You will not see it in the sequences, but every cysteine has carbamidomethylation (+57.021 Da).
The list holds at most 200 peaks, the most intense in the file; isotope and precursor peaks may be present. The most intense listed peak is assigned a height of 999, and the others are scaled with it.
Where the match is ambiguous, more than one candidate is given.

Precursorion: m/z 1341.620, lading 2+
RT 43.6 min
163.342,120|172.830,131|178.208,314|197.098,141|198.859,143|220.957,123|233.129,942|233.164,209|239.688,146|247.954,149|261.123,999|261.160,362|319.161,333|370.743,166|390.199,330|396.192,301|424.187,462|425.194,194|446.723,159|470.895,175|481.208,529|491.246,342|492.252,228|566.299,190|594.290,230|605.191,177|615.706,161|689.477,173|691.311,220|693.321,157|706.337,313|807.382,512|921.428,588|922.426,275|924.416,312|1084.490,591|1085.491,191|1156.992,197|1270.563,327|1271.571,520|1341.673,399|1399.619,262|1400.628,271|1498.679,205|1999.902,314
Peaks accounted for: a2 233.164; b2 261.160; y3 319.161; y4 390.199; internal-PYY 424.187; internal-PYY M+1 425.194; internal-PYYG 481.208; y5 491.246; y5 M+1 492.252; internal-PYYGL 594.290; y12-H2O++ 691.311; y7 706.337; y8 807.382; y9 921.428; y9 M+1 922.426; y10 1084.490; y10 M+1 1085.491; y11 1270.563; y12 1399.619; y12 M+1 1400.628; y13 1498.679
Peptide: FLPYYGLNTDVEWYNTSQTAGDK
Probability correct: 99%
Mods: none; Calculated mass: 2681.2286 Da; Protein's organism: Flavobacterium johnsoniae; Neutral mass: 2681.225 Da

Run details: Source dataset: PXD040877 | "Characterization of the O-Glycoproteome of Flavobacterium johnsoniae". Source organism: Flavobacterium johnsoniae UW101. Protease for the digest: trypsin. Measurements were performed with Orbitrap Fusion Lumos as the instrument.